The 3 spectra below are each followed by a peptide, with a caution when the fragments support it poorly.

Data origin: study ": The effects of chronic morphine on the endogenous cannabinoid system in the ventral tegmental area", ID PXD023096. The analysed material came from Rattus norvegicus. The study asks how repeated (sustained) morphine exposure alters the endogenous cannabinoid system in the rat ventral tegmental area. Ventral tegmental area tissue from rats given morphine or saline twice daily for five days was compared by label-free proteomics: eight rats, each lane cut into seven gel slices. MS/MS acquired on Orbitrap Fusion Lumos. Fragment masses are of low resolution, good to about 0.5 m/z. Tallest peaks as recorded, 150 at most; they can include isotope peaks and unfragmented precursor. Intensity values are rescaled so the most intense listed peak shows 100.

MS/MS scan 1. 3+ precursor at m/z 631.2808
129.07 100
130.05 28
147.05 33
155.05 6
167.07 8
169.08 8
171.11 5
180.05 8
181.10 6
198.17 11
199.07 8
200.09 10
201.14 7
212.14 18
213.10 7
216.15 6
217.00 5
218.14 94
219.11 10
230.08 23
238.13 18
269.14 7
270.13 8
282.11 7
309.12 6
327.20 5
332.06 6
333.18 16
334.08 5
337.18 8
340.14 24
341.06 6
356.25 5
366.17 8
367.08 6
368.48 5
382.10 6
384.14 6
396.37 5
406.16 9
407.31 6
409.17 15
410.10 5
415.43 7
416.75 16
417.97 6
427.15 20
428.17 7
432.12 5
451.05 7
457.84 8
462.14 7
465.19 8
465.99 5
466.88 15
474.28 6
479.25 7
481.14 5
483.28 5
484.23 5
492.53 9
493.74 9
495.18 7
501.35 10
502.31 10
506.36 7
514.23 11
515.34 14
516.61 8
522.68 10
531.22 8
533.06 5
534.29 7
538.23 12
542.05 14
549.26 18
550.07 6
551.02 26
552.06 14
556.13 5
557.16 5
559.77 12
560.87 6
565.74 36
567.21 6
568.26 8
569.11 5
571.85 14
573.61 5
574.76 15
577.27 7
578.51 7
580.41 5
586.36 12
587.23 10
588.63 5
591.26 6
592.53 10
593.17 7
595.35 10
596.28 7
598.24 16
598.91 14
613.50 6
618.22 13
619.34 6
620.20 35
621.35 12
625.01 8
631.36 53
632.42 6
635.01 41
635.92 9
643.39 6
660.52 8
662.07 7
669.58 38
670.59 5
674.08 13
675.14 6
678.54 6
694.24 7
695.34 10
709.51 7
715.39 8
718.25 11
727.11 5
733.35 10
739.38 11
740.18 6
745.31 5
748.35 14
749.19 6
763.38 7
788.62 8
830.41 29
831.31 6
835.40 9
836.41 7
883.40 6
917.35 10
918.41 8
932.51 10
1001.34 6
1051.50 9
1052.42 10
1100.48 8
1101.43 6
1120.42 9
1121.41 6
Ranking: unknown

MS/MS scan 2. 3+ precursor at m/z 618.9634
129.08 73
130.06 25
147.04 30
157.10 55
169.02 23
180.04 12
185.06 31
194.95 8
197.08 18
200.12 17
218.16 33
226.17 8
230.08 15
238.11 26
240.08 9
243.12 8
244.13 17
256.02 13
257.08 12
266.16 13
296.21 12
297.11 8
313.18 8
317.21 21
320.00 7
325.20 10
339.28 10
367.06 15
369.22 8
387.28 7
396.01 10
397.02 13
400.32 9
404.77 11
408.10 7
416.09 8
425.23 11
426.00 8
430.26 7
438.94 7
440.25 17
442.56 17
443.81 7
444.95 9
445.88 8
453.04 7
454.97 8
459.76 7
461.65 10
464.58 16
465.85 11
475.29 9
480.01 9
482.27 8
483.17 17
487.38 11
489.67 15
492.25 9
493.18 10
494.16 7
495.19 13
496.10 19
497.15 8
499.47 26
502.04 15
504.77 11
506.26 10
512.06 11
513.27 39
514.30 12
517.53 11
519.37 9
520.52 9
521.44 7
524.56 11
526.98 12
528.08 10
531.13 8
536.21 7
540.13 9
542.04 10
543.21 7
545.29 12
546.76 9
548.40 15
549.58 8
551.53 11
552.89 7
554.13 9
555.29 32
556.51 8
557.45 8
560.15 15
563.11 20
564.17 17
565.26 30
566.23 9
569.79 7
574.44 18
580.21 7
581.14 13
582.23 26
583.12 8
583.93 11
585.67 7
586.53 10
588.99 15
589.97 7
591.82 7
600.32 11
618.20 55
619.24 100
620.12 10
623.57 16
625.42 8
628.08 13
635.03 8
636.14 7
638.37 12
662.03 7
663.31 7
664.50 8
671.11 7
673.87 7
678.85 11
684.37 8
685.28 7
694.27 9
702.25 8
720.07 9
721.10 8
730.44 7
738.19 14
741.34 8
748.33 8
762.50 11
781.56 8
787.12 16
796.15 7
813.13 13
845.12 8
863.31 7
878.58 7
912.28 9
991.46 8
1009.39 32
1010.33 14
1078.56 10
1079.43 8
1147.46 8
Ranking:
* SPAGAKS(ph)PAEAKS(ph)PVVAK - secure, 99%
Mass error: -0.3 ppm | Backbone bonds with an ion: 9 of 17
Fragment assignments:
- 147.04: y1
- 218.16: y2
- 317.21: y3
- 513.27: y5
- 504.77: y9^2
- 588.99: y11^2
- 185.06: b2
- 256.02: b3
- 313.18: b4
- 129.08: y1-18
- 200.12: y2-18
- 582.23: y6-98
- 238.11: b3-18
- 157.10: a2
- 514.30: y5 iso1
- 583.12: y6-98 iso1

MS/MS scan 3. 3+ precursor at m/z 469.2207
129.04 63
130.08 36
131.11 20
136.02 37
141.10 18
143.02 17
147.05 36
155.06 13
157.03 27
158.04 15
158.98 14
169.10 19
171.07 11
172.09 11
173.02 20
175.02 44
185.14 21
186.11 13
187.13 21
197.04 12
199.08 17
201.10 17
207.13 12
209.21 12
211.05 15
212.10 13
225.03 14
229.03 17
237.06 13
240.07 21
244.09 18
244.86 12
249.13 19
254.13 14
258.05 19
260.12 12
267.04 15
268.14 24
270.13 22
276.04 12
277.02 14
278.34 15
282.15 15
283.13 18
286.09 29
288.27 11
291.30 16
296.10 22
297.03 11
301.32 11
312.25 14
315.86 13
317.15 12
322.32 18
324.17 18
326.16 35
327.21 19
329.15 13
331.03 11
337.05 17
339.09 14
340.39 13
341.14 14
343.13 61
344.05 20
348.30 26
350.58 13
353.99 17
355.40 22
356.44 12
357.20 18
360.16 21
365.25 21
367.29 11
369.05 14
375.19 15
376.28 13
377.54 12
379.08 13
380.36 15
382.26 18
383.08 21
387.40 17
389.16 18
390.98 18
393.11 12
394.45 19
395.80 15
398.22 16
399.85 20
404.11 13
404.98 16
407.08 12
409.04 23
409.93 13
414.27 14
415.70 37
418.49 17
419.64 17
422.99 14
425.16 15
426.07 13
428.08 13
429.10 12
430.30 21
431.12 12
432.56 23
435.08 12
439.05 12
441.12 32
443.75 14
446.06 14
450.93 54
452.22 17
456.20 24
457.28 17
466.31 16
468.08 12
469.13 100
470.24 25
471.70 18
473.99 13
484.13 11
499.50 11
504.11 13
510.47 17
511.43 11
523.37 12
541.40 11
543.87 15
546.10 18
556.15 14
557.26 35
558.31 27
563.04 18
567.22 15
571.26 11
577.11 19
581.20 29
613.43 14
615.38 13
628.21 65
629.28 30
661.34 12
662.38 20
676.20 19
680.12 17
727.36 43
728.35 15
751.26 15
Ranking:
* SS(ph)ESAHVATLPAR - uncertain, 40%
* S(ph)SESAHVATLPAR - outside chance, 30%
* SSES(ph)AHVATLPAR - outside chance, 30%
Fragment assignments for the leading candidate:
- 175.02: y1
- 343.13: y3
- 456.20: y4
- 557.26: y5
- 628.21: y6
- 727.36: y7
- 432.56: y8^2
- 157.03: b2-98 or y1-18
- 629.28: y6 iso1
- 728.35: y7 iso1